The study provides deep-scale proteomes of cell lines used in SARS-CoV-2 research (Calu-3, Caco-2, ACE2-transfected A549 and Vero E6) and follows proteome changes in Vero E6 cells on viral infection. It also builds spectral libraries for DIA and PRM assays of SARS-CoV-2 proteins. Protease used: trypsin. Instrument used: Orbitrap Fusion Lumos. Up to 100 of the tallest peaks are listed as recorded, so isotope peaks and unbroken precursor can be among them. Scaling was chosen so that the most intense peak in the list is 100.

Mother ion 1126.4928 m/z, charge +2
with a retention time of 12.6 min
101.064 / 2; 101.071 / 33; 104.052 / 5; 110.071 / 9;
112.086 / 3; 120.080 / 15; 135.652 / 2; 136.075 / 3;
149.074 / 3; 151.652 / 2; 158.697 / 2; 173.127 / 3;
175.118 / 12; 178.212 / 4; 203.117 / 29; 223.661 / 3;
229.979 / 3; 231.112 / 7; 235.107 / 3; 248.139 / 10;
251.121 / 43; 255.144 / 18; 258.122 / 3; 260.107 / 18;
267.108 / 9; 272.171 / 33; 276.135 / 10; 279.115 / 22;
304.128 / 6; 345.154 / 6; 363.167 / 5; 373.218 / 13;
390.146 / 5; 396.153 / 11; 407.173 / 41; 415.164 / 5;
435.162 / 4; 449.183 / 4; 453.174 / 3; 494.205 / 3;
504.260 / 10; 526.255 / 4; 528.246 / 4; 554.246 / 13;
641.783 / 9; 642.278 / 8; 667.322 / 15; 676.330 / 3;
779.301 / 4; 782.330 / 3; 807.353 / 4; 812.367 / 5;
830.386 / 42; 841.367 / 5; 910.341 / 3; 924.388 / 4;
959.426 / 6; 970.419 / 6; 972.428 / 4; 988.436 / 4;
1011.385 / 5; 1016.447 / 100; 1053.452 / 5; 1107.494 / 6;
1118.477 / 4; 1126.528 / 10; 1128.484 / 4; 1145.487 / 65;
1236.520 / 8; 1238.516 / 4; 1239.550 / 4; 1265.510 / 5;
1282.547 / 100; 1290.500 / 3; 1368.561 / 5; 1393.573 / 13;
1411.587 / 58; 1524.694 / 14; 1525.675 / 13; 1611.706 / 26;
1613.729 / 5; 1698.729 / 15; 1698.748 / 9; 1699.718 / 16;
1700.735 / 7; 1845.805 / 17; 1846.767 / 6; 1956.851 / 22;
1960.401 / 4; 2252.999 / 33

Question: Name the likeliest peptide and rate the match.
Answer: FMQFSSLEHEGEYYMTPR
Confidence: 0.99

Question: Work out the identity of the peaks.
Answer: Imm-Q at 101.071, Imm-M at 104.052, Imm-H at 110.071, Imm-R-NH3 at 112.086, Imm-F at 120.080, Imm-Y at 136.075, y1 at 175.118, int(FS) at 235.107, int(QF-CO) at 248.139, a2 at 251.121, y2-NH3 at 255.144, int(MQ) at 260.107, int(EH) at 267.108, y2 at 272.171, int(QF) at 276.135, b2 at 279.115, int(QFS-H2O) at 345.154, int(QFS) at 363.167, y3 at 373.218, b3-NH3 at 390.146, int(EHE) at 396.153, b3 at 407.173, int(EHEG) at 453.174, int(MQFS) at 494.205, y4 at 504.260, b4 at 554.246, y10²⁺ at 641.783, y10²⁺ iso1 at 642.278, y5 at 667.322, y6-H2O at 812.367, y6 at 830.386, y14-NH3²⁺ at 841.367, y7 at 959.426, b8 at 970.419, y8 at 1016.447, b9 at 1107.494, y9 at 1145.487, b10 at 1236.520, y10-NH3 at 1265.510, y10 at 1282.547, y11-H2O at 1393.573, y11 at 1411.587, y13 at 1611.706, y14 at 1698.748, y15 at 1845.805, y16-NH3 at 1956.851

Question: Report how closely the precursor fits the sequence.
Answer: m/z calculated: 1126.4930. Resulting error: -0.2 ppm.

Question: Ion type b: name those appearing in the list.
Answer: b2, b3, b4, b8, b9 and b10.

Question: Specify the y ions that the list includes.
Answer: y1, y2, y3, y4, y5, y6, y7, y8, y9, y10, y11, y13, y14 and y15.